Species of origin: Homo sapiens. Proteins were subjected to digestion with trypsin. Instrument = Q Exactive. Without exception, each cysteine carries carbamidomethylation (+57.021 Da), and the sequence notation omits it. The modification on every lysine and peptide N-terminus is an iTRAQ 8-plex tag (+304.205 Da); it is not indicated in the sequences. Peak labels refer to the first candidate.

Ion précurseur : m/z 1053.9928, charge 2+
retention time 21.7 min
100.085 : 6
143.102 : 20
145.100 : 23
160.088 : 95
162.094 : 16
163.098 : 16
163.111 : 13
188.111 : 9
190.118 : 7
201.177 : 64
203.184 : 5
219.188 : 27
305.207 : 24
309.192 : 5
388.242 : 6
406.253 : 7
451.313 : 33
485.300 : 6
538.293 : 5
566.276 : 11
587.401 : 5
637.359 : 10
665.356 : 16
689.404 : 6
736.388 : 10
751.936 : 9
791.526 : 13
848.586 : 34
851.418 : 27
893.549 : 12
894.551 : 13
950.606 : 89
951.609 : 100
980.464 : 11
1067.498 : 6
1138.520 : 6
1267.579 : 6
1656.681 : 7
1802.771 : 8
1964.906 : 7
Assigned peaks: 451.313 is y1 +K, 406.253 is b1 +T, 665.356 is b3 +CV, 736.388 is b4 +A, 851.418 is b5 +D, 980.464 is b6 +E, 1067.498 is b7 +S, 1138.520 is b8 +A, 1267.579 is b9 +E, 1656.681 is b12 +NCD, 538.293 is a2, 637.359 is a3
First choice: TCVADESAENCDK
Confidence: 99%
Alternative assignments: none in contention
Calculated monoisotopic mass: 2105.9819 Da
Precursor error: -5.1 ppm
Share of listed intensity explained: 18%
Protein: Albumin (ALB, P02768)
Protein positions: 76-88
Protein's organism: Homo sapiens
Order taken from the database: C2-V3, N10-D12